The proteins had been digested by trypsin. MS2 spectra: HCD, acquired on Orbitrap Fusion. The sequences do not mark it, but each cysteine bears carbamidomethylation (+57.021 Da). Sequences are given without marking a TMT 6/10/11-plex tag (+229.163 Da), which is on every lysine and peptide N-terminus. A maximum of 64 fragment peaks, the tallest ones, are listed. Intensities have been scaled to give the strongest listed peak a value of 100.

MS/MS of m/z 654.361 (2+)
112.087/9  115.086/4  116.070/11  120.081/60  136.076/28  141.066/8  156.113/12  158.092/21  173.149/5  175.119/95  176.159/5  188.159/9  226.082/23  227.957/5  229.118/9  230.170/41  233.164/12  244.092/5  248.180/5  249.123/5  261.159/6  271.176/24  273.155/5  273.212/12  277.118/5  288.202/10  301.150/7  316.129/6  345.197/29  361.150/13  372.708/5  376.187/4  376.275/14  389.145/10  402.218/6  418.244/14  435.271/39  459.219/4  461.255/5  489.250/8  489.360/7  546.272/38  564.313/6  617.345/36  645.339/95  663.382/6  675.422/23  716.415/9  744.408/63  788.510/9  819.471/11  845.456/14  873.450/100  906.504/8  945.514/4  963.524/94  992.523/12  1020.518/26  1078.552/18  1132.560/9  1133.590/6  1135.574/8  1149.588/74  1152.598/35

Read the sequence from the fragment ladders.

A precursor at m/z 654.361 with charge 2+ means a neutral mass of 1306.707 Da.

y ions: C-terminus first, starting mass water plus a proton (19.018):
y1 175.119: +156.101 = R
y2 288.202: +113.083 = L/I
y3 435.271: +147.069 = F
y4 564.313: +129.042 = E
y5 663.382: +99.069 = V
y? 819.471: +156.089 = a gap (could be R, or G + V, in either order)
y? 906.504: +87.033 = S
y? 963.524: +57.020 = G
From the final y ion to the full peptide (MH+): 344.19 = D with the terminal +229.16

Beginning at a proton (1.007), read the b ions from the N-terminus:
b1 345.197: +344.190 = D with the terminal +229.16
b2 402.218: +57.021 = G
b3 489.250: +87.032 = S
b4 546.272: +57.022 = G
b5 645.339: +99.067 = V
b6 744.408: +99.069 = V
b7 873.450: +129.042 = E
b8 1020.518: +147.068 = F
Taking water and the last b ion from MH+ leaves 269.19 = a gap (could be L/I + R, in either order)

The matched sequence, DGSGVVEFLR, has a theoretical mass of 1306.708 Da. The ladders do not distinguish L from I.

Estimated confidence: 0.99
Fragment matches:
- b7, 873.450
- b5, 645.339
- y1, 175.119
- y9, 963.524
- b6, 744.408
- imm(F), 120.081
- intact tag, 230.170
- y3, 435.271
- b4, 546.272
- a5, 617.345
- b1, 345.197
- b8, 1020.518
- y2-NH3, 271.176
- y1-NH3, 158.092
- a7, 845.456
- y3-NH3, 418.244
- int FL-CO, 233.164
- a8, 992.523
- y7, 819.471
- y2, 288.202
- int VE, 229.118
- imm(R-NH3), 112.087
- a6, 716.415
- y8, 906.504
- b3, 489.250
- int GSGV, 301.150
- int FL, 261.159
- y4, 564.313
- b2, 402.218
- y5, 663.382
- int EF, 277.118
- int EF-CO, 249.123
- a3, 461.255
- y9-H2O, 945.514
- int VEF, 376.187